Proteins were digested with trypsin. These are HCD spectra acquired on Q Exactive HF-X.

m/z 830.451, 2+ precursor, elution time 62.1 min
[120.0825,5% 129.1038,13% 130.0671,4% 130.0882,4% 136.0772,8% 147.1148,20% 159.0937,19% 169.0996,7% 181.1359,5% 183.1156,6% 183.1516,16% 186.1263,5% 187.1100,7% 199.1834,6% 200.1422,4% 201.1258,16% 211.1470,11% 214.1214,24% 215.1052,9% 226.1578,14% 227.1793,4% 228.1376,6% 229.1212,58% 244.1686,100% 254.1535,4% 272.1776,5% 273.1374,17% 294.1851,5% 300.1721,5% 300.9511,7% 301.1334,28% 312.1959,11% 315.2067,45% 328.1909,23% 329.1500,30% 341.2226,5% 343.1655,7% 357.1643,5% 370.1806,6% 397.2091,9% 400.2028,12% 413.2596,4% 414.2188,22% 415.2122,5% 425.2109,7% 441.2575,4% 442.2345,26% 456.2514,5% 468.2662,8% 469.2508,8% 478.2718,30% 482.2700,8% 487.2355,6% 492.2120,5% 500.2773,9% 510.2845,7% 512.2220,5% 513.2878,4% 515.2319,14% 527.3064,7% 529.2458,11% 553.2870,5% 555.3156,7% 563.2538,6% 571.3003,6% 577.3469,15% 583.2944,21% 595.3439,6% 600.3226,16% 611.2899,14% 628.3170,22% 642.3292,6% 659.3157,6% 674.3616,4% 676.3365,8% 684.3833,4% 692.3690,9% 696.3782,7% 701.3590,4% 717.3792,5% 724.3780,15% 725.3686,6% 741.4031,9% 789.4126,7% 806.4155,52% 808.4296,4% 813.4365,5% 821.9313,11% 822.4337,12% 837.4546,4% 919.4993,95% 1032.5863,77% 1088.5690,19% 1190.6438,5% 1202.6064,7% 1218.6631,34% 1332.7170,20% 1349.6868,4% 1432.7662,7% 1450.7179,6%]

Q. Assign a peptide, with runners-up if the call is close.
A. IDVNWLLNDVYAPK [very high, 99%]

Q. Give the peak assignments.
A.
y1+ 147.1148
y2+ 244.1686
y3+ 315.2067
y4+ 478.2718
y5+ 577.3469
y6+ 692.3690
y7+ 806.4155
y8+ 919.4993
y9+ 1032.5863
y10+ 1218.6631
y11+ 1332.7170
b2+ 229.1212
b3+ 328.1909
b4+ 442.2345
b5+ 628.3170
b6+ 741.4031
y1-H2O+ 129.1038
y1-NH3+ 130.0882
y2-H2O+ 226.1578
y6-H2O+ 674.3616
b4-NH3+ 425.2109
b5-NH3+ 611.2899
b6-NH3+ 724.3780
b7-NH3+ 837.4546
a2+ 201.1258
a5+ 600.3226
precursor-NH3++ 821.9313
internal AP 169.0996
internal VN-CO 186.1263
internal DV-CO 187.1100
internal LL-CO 199.1834
internal LN-CO 200.1422
internal VN 214.1214
internal DV 215.1052
internal LL 227.1793
internal LN 228.1376
internal WL-CO 272.1776
internal NW-CO 273.1374
internal WL 300.1721
internal NW 301.1334
internal DVN 329.1500
internal LLN 341.2226
internal LND 343.1655
internal VNW 400.2028
internal WLL 413.2596
internal NWL 414.2188
internal LLND 456.2514
internal NDVY 492.2120
internal VNWL 513.2878
internal DVNW 515.2319
internal NWLL 527.3064
imm(Y) 136.0772
imm(W) 159.0937
precursor-NH3++ iso1 822.4337